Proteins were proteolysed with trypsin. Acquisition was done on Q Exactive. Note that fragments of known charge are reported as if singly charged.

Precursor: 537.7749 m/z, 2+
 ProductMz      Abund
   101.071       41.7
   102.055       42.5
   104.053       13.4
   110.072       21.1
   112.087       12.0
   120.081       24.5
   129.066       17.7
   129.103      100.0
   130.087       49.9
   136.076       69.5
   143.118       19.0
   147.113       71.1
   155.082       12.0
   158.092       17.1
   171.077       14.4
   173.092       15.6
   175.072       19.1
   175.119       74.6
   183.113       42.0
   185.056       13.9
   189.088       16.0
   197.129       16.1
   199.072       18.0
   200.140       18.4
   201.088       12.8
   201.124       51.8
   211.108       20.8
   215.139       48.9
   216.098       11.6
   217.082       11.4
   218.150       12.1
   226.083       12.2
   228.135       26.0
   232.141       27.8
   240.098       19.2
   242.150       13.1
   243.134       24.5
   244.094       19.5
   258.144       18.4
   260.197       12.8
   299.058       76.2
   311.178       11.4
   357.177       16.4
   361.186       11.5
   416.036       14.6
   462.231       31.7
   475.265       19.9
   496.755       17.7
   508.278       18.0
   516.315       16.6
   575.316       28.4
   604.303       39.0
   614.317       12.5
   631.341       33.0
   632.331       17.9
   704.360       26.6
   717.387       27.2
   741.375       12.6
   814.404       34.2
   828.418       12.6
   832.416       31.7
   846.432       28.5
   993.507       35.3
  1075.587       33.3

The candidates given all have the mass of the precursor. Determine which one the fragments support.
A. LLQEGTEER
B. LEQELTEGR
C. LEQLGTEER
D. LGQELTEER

B. Ion matches (b and y): 1 for A, 8 for B, 4 for C and 1 for D.

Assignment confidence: near certain
Peak annotations: 175.119 y1, 215.139 a2, 102.055 Imm-E, 101.071 Imm-Q, 814.404 y7-H2O, 462.231 y4, 832.416 y7, 575.316 y5, 232.141 y2, 704.360 y6, 243.134 b2, 158.092 y1-NH3, 112.087 Imm-R-NH3, 361.186 y3